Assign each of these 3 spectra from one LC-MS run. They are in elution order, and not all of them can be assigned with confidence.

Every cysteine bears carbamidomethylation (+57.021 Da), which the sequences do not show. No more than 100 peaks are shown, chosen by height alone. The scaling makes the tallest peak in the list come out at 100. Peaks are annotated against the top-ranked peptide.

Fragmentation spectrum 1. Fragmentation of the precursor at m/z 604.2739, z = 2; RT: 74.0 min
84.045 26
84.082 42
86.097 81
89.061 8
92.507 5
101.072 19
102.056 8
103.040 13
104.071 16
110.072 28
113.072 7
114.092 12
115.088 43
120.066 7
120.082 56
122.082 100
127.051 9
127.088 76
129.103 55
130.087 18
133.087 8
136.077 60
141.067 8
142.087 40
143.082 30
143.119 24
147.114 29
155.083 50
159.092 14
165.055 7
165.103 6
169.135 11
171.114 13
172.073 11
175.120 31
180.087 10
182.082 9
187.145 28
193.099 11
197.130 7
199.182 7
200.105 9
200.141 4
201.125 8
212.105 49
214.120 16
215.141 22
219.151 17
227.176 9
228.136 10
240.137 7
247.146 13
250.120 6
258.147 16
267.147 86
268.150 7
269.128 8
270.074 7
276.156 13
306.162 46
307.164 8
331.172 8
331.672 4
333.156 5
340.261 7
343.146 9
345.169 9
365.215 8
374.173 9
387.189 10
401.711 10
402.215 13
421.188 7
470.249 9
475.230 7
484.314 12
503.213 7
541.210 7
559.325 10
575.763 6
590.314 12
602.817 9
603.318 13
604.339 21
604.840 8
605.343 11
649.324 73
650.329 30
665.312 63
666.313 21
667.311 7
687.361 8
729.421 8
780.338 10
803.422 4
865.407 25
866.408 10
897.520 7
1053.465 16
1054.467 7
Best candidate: no confident match

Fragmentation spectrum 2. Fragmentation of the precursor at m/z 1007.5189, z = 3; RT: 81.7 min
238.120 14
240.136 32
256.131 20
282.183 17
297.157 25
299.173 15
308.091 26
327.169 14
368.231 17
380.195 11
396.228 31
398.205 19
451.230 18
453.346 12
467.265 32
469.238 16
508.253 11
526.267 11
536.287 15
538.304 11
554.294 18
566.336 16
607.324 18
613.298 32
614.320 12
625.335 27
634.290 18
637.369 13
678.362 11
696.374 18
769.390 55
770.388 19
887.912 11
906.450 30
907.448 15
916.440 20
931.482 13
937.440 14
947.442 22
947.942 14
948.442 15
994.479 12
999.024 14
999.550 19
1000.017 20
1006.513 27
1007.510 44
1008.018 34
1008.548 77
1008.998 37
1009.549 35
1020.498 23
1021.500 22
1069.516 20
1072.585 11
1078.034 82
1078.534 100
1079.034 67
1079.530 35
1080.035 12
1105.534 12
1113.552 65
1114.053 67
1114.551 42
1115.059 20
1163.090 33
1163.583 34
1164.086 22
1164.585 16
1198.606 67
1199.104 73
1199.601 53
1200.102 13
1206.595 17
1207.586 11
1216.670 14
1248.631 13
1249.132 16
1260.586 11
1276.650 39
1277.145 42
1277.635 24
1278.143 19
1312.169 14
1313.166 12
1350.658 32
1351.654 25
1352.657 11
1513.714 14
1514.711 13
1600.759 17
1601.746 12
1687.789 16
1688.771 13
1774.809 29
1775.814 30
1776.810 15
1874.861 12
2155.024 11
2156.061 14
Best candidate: none found

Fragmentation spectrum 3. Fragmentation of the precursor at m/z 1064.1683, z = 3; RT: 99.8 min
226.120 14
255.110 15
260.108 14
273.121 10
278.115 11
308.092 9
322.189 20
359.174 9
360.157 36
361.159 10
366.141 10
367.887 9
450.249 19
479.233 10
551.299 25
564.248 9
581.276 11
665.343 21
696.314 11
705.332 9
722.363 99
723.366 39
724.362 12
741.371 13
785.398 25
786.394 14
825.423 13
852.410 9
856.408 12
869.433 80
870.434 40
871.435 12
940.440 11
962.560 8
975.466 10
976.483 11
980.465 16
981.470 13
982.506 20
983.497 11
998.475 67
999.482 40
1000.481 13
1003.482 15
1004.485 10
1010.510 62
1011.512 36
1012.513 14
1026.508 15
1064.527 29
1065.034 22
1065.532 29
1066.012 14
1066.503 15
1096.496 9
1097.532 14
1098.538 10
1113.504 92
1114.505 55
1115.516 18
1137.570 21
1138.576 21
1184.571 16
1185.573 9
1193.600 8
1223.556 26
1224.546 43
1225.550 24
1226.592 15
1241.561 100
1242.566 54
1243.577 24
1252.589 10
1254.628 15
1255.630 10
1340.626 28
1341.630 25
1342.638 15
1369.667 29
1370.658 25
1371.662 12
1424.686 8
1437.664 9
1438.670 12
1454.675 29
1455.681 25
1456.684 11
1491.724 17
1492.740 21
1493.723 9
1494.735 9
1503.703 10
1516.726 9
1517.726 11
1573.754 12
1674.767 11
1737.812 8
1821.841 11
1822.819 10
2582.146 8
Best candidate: unassigned

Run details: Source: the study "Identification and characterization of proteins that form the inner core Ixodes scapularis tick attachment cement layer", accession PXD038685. Species listed for the study: Ixodes scapularis and Oryctolagus cuniculus. The study identifies proteins forming the inner core layer of Ixodes scapularis attachment cement, aiming to find targets whose disruption would prevent tick feeding. Cement was isolated by laser-capture microdissection from cryosections of rabbit skin biopsies at sites where adult female ticks had been attached for 6 h or 24 h, and proteins were identified by LC-MS/MS, with unfed tick mouthparts used for comparison. Conditions of this sample: extract: urea protein extract, trypsin digest. The digestion used trypsin. Source instrument: Q Exactive HF.